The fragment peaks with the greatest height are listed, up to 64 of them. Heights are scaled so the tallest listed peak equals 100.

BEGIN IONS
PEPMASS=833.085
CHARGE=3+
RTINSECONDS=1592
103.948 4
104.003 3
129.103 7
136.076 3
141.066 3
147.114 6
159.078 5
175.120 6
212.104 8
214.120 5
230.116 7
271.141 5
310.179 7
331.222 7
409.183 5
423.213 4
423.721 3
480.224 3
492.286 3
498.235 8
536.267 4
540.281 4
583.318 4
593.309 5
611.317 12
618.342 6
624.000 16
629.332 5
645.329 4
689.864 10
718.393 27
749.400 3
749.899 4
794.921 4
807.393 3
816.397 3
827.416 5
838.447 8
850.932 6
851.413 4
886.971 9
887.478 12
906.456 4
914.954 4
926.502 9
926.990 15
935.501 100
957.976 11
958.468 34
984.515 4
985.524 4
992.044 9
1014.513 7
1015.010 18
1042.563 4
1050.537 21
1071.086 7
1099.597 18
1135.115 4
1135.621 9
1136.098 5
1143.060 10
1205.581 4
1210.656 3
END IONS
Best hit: VNGQAISQSDFDQRVAASEALYK, 0.90
Calculated monoisotopic mass: 2496.2245 Da | Matched intensity: 13% | Cleavages seen: 8 of 22 | Neutral mass: 2496.233 Da | Order not fixed by the main ion series: V1-N2, Q4-A5, S7-D10, F11-D12, Q13-L21
Interpreted peaks:
ion	m/z
y1-H2O	129.103
imm(Y)	136.076
y1	147.114
b2	214.120
b3	271.141
y2	310.179
b6	583.318
y11 2+	618.342
y13 2+	749.400
y13 2+ 13C	749.899
prec-NH3 3+	827.416
y17 2+	957.976
y18 2+	1014.513

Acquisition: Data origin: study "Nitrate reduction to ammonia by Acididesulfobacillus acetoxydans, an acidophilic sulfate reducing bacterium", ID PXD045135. Biological source: Acididesulfobacillus acetoxydans. Conditions of this sample: strain: DSM 29876; material: cells; medium: anoxic basal medium with glycerol and yeast extract; time: mid-exponential phase; treatment: nitrate as electron acceptor (20 mM nitrate). For digestion, trypsin was used. Tandem mass spectra were obtained on Orbitrap Exploris 480 by means of HCD fragmentation.